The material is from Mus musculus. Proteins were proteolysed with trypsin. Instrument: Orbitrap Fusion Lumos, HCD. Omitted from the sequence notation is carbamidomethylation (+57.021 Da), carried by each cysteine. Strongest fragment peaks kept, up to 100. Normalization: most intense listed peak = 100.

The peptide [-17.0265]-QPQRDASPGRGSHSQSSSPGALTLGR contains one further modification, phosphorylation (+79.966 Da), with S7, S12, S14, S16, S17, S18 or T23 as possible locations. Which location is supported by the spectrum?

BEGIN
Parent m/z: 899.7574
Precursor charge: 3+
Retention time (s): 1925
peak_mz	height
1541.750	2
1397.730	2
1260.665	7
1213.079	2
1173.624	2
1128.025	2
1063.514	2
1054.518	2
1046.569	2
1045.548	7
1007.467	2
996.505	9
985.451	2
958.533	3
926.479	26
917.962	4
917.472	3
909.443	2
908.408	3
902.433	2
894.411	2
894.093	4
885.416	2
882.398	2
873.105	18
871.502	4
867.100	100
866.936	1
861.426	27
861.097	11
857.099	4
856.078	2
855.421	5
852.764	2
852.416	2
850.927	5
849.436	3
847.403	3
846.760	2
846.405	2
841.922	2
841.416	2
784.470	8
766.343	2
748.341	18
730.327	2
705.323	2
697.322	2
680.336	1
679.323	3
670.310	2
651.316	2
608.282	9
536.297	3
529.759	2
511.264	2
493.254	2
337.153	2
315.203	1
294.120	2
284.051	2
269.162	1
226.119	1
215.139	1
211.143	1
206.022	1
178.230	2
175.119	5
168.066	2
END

y17++ at 849.436, y19++ at 926.479 and y16 at 1541.750: consistent with S7, not with S12. S7 accounts for y17++ at 849.436, y19++ at 926.479 and y13 at 1260.665, which S14 cannot do. Placement on S7 fits y17++ at 849.436, y19++ at 926.479 and y13 at 1260.665; placement on S16 does not. The modified site is S7, giving [-17.0265]-QPQRDAS[+79.9663]PGRGSHSQSSSPGALTLGR.

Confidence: very strong
What each peak is:
175.119	y1
784.470	y8
871.502	y9
958.533	y10
1173.624	y12
1260.665	y13
1397.730	y14
1541.750	y16
849.436	y17++
926.479	y19++
337.153	b3
493.254	b4
608.282	b5
679.323	b6
917.472	y19-H2O++
917.962	y19-NH3++
996.505	y21-H3PO4++
748.341	b7-H3PO4
529.759	b10-H3PO4++
670.310	b13-H3PO4++
908.408	b18-H3PO4++
985.451	b20-H3PO4++
1128.025	b23-H3PO4++
1213.079	b25-H3PO4++
867.100	precursor-H3PO4+++
894.093	precursor-NH3+++
215.139	internal LT
226.119	internal PQ